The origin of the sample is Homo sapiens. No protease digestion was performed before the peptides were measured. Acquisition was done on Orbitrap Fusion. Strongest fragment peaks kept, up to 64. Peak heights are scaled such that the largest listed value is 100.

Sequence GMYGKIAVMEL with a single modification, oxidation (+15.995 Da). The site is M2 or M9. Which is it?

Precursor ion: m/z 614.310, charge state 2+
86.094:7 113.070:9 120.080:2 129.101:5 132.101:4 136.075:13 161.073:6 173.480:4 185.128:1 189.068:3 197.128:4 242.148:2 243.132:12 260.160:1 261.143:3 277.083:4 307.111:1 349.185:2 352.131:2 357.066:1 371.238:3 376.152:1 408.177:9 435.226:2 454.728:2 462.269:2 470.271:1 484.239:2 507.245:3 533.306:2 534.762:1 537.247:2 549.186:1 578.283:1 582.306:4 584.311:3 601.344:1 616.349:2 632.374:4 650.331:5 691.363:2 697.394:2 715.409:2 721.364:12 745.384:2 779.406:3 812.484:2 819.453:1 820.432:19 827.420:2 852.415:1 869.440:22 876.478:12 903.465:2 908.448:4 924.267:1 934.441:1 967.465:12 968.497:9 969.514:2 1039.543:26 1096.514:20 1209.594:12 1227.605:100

M9 is the site: GMYGKIAVM[Oxidation]EL. A modification at M9 accounts for b8 at 820.432, y8 at 876.478 and y9 at 1039.543, whereas one at M2 does not.

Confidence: 99%
Peak labels:
86.094,Imm-L/I
132.101,y1
136.075,Imm-Y
161.073,a2
185.128,internal IA
189.068,b2
243.132,y2-H2O
261.143,y2
277.083,internal M[Oxidation]E
349.185,internal YGK
352.131,b3
376.152,internal VM[Oxidation]E
408.177,y3
462.269,internal YGKI
484.239,b9++
507.245,y4
537.247,b5
578.283,y5
582.306,prec-CH4SO++
650.331,b6
691.363,y6
721.364,b7
812.484,y8-CH4SO
819.453,y7
820.432,b8
876.478,y8
903.465,b9-CH4SO
967.465,b9
1039.543,y9
1096.514,b10
1227.605,prec